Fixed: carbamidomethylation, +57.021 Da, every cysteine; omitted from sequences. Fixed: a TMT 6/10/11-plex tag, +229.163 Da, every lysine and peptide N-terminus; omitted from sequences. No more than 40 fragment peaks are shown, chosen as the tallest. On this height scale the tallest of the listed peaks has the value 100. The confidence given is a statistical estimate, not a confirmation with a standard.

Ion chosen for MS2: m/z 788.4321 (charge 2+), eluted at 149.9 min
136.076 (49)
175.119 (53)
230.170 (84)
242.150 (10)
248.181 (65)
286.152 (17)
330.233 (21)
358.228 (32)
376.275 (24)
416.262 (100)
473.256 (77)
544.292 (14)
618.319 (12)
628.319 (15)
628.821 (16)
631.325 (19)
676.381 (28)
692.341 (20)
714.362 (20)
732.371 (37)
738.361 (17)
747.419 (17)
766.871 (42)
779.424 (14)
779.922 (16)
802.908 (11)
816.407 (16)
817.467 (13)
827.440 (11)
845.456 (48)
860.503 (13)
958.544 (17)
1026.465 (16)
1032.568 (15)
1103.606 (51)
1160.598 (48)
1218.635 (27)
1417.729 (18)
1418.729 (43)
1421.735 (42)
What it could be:
  QDASTLISDLQR - 99%
Mods: only the fixed ones; Formula: C63[13C]4H115N18[15N]O24; Calculated monoisotopic mass: 1574.8467 Da; Mass error: +1.9 ppm; Share of listed intensity explained: 62%; Bonds covered: 9 of 11; Source protein: E3 ubiquitin-protein ligase TRIM22 (TRIM22, Q8IYM9); Residues: 228-239; Measured neutral mass: 1574.850 Da
Identified fragments: y1 175.119, cleaved tag 230.170, internal-LQ 242.150, y2-NH3 286.152, a1 330.233, b1 358.228, y3 416.262, b2 473.256, b3 544.292, y5 618.319, b4 631.325, b5-H2O 714.362, b5 732.371, prec-H2O^2+ 779.424, prec-NH3^2+ 779.922, a6 817.467, b6-H2O 827.440, b6 845.456, b7 958.544, y9 1032.568, y10 1103.606, b9 1160.598, y11 1218.635

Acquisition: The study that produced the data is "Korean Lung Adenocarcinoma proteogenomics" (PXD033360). The biological source of the sample is Homo sapiens. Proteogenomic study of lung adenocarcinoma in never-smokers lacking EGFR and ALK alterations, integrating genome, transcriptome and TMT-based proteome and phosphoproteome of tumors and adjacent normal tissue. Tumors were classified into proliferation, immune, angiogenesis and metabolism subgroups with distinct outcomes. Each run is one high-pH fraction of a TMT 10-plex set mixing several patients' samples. The sample: material: lung tissue; clinical group: never-smoker lung adenocarcinoma without EGFR or ALK alteration; extract: tryptic peptides, high-pH reversed-phase fraction, global proteome; fraction: 7. Proteins were proteolysed with trypsin. Instrument = Q Exactive; fragmentation = HCD.